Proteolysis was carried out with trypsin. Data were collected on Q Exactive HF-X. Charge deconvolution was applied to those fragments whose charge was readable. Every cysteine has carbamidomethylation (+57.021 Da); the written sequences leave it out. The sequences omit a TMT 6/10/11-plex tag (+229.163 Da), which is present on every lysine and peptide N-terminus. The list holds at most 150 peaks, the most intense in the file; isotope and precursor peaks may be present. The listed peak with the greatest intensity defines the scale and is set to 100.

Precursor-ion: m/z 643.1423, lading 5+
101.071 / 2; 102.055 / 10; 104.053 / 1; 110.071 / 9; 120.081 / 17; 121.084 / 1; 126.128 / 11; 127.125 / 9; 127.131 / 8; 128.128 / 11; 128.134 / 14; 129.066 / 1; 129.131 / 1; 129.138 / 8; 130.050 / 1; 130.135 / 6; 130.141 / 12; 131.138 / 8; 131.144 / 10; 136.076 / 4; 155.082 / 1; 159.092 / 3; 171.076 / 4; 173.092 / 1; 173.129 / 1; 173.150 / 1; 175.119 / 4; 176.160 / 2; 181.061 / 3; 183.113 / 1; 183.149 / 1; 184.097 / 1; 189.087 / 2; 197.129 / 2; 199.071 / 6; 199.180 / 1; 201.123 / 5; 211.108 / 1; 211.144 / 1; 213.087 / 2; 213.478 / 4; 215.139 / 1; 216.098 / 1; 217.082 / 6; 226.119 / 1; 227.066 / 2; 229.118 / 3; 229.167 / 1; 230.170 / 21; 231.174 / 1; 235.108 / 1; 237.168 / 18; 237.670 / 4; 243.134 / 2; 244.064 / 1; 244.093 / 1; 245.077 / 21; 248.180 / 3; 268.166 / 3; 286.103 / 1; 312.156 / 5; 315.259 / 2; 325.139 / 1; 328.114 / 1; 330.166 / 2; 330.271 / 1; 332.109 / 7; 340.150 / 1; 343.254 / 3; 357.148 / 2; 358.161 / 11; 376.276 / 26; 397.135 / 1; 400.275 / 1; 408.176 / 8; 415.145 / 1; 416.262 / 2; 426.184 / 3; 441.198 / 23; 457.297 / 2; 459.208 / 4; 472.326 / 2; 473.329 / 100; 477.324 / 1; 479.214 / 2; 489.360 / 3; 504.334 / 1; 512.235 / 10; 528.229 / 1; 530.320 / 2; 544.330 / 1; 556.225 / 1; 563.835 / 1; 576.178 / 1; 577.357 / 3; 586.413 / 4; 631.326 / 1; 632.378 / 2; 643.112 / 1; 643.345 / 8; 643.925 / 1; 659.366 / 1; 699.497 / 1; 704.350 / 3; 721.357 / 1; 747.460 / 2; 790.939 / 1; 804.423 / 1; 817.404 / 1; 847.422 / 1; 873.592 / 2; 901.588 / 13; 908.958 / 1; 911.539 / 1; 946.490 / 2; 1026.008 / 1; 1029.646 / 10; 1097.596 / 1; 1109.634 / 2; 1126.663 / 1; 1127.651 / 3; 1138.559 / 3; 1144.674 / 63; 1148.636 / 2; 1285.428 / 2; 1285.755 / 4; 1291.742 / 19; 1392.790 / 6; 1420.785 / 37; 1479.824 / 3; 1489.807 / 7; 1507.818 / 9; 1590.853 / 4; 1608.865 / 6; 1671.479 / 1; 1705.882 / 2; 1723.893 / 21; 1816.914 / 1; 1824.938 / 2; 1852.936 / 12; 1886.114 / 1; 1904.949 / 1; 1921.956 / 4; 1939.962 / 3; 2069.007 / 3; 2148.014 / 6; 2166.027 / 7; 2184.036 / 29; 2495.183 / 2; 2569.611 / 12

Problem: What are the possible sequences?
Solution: IGGSKQDFESTDESEDIESLIPK 0.99

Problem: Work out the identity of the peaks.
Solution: 376.276 y_1, 473.329 y_2, 237.168 y_2²⁺, 586.413 y_3, 699.497 y_4, 343.254 b_1, 400.275 b_2, 457.297 b_3, 544.330 b_4, 901.588 b_5, 1029.646 b_6, 1144.674 b_7, 1291.742 b_8, 1420.785 b_9, 1507.818 b_10, 1608.865 b_11, 1723.893 b_12, 1852.936 b_13, 1939.962 b_14, 2069.007 b_15, 2184.036 b_16, 1126.663 b_7-H2O, 1127.651 b_7-NH3, 563.835 b_7-H2O²⁺, 1489.807 b_10-H2O, 1590.853 b_11-H2O, 1705.882 b_12-H2O, 1921.956 b_14-H2O, 1026.008 b_15-H2O²⁺, 2166.027 b_16-H2O, 2495.183 b_19-H2O, 315.259 a_1, 873.592 a_5, 1392.790 a_9, 1479.824 a_10, 1824.938 a_13, 171.076 int ST-H2O, 173.129 int SL-CO, 183.113 int SL-H2O, 183.149 int IP-CO, 189.087 int ST, 199.071 int ES-H2O, 201.123 int SL, 211.144 int IP, 215.139 int IE-CO, 216.098 int QD-CO, 217.082 int ES, 227.066 int DE-H2O, 229.118 int DI, 243.134 int IE, 244.093 int QD, 245.077 int DE, 312.156 int IES-H2O, 330.166 int IES, 332.109 int DES, 340.150 int EDI-H2O, 358.161 int EDI, 101.071 imm Q, 102.055 imm E, 120.081 imm F, 230.170 cleaved tag, 126.128 reporter ion, 127.125 reporter ion, 127.131 reporter ion, 128.128 reporter ion, 128.134 reporter ion, 129.131 reporter ion, 129.138 reporter ion, 130.135 reporter ion, 130.141 reporter ion, 131.138 reporter ion, 131.144 reporter ion, 121.084 imm F M+1, 231.174 cleaved tag M+1, 237.670 y_2²⁺ M+1